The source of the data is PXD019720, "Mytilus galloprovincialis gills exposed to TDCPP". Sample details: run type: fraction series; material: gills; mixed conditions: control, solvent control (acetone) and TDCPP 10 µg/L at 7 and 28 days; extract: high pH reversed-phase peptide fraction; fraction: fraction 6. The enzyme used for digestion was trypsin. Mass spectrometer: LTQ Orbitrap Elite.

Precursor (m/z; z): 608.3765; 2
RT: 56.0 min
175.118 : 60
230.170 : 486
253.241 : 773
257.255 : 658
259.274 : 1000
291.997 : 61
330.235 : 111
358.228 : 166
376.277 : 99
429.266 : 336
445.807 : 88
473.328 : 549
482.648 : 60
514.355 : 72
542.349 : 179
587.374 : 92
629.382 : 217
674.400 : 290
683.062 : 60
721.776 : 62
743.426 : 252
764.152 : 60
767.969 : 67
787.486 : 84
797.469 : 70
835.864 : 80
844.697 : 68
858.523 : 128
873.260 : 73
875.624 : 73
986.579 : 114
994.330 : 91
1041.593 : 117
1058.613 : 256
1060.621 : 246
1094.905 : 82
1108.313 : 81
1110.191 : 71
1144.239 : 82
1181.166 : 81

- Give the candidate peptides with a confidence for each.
  [TMT6plex]-QAISNPK[TMT6plex] 0.99

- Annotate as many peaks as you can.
  230.170 = intact tag, 330.235 = a1, 358.228 = b1, 376.277 = y1, 429.266 = b2, 473.328 = y2, 514.355 = a3, 542.349 = b3, 587.374 = y3, 629.382 = b4, 674.400 = y4, 743.426 = b5, 787.486 = y5, 858.523 = y6

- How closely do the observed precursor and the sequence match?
  Calc. m/z 608.3767, error -0.3 ppm.

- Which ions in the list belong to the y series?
  y1, y2, y3, y4, y5 and y6.